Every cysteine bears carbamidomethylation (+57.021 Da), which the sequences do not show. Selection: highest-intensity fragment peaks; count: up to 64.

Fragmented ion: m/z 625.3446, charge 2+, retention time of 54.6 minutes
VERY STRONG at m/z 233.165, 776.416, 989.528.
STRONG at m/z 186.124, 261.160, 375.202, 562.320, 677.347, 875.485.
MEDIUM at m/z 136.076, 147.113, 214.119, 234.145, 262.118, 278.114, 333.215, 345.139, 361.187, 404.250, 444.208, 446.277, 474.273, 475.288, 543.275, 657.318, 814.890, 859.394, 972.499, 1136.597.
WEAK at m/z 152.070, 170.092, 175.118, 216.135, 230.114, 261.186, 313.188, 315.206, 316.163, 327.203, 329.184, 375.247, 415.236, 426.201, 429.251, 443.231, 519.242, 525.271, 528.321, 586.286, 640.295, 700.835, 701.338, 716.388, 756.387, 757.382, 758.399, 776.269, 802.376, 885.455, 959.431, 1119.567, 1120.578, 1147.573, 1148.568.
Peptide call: LFNVVDSAAVSK (very strong)
Chemical formula: C56H92N14O18 | Calculated monoisotopic mass: 1248.6714 Da | Precursor mass error: +2.6 ppm | Bond coverage: 11 of 11 | Protein match: Immunoglobulin superfamily member 10 (Igsf10, Q3V1M1) | Precursor neutral mass: 1248.675 Da | Residues the ladder does not order: none
Fragment annotation: 776.416 y8, 233.165 a2, 989.528 y10, 375.202 b3, 677.347 y7, 261.160 b2, 875.485 y9, 186.124 internal NV-CO, 562.320 y6, 262.118 internal FN, 234.145 y2, 345.139 internal DSAA, 214.119 internal NV, 333.215 y3, 474.273 b4, 404.250 y4, 446.277 a4, 972.499 y10-NH3, 475.288 y5, 1136.597 y11, 361.187 internal FNV, 147.113 y1, 757.382 b7-H2O, 329.184 internal SAAV, 313.188 internal NVV, 758.399 y8-H2O, 216.135 y2-H2O, 230.114 internal SAA, 315.206 y3-H2O, 1120.578 y11-NH3 isotope, 1119.567 y11-NH3

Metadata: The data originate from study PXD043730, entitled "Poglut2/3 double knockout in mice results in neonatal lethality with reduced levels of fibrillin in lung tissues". Taxon: Mus musculus. The peptides result from digestion with trypsin. Spectra from Q Exactive, fragmentation method HCD.